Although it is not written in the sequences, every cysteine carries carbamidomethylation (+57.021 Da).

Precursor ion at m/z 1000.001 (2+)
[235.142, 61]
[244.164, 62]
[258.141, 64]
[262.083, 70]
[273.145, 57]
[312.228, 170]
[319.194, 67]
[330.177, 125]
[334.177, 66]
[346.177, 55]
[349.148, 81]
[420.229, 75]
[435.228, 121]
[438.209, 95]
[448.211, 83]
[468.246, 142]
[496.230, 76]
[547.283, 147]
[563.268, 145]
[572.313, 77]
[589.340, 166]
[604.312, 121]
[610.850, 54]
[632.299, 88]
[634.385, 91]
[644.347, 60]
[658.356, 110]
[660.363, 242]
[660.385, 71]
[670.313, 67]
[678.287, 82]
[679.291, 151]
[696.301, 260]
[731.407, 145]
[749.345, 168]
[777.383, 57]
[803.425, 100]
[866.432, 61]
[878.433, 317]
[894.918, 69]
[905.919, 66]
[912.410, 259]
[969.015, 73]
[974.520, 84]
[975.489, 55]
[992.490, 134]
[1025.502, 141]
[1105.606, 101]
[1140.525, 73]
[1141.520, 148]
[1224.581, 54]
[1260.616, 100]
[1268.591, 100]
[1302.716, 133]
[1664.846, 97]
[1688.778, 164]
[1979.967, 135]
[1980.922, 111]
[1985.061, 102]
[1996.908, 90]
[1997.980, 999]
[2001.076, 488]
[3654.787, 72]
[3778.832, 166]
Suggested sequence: VIVYNAAQDIYWDETAK
Confidence: high
Elemental formula: C92H135N21O29; Monoisotopic mass: 1997.9735 Da; Share of listed intensity explained: 22%; Bond coverage: 10 of 16; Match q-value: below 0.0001; Protein match: Uncharacterized protein C3D6.13c (SPBC3D6.13c, P87178); Location: 613-629; Species: Schizosaccharomyces pombe; Stretches of unproven order: V1-V3, Y4-N5, D13-E14, T15-K17
Matched peaks:
[235.142, 61] none
[244.164, 62] none
[258.141, 64] none
[262.083, 70] none
[273.145, 57] none
[312.228, 170] b3
[319.194, 67] y3
[330.177, 125] none
[334.177, 66] none
[346.177, 55] none
[349.148, 81] none
[420.229, 75] none
[435.228, 121] none
[438.209, 95] none
[448.211, 83] none
[468.246, 142] none
[496.230, 76] none
[547.283, 147] none
[563.268, 145] y5
[572.313, 77] b5-NH3
[589.340, 166] b5
[604.312, 121] none
[610.850, 54] none
[632.299, 88] none
[634.385, 91] none
[644.347, 60] none
[658.356, 110] none
[660.363, 242] b6
[660.385, 71] none
[670.313, 67] y11²⁺
[678.287, 82] none
[679.291, 151] none
[696.301, 260] none
[731.407, 145] b7
[749.345, 168] y6
[777.383, 57] none
[803.425, 100] none
[866.432, 61] none
[878.433, 317] none
[894.918, 69] none
[905.919, 66] none
[912.410, 259] y7
[969.015, 73] none
[974.520, 84] none
[975.489, 55] none
[992.490, 134] none
[1025.502, 141] y8
[1105.606, 101] none
[1140.525, 73] y9
[1141.520, 148] none
[1224.581, 54] none
[1260.616, 100] none
[1268.591, 100] y10
[1302.716, 133] none
[1664.846, 97] none
[1688.778, 164] none
[1979.967, 135] none
[1980.922, 111] none
[1985.061, 102] none
[1996.908, 90] none
[1997.980, 999] none
[2001.076, 488] none
[3654.787, 72] none
[3778.832, 166] none

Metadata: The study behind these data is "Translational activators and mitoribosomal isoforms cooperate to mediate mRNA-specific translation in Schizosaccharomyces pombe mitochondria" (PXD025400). The origin of the sample is Schizosaccharomyces pombe 927. Anti-cMyc immunoprecipitation from mitochondria (Mg2+), short SDS-PAGE migration, Coomassie staining, in-gel trypsin digestion; nanoElute C18 Aurora column 100 min gradient, timsTOF Pro PASEF DDA, m/z 100-1700. Sample details: material: mitochondria; extract: anti-cMyc immunoprecipitate. Digestion protease: trypsin. Source instrument: timsTOF Pro.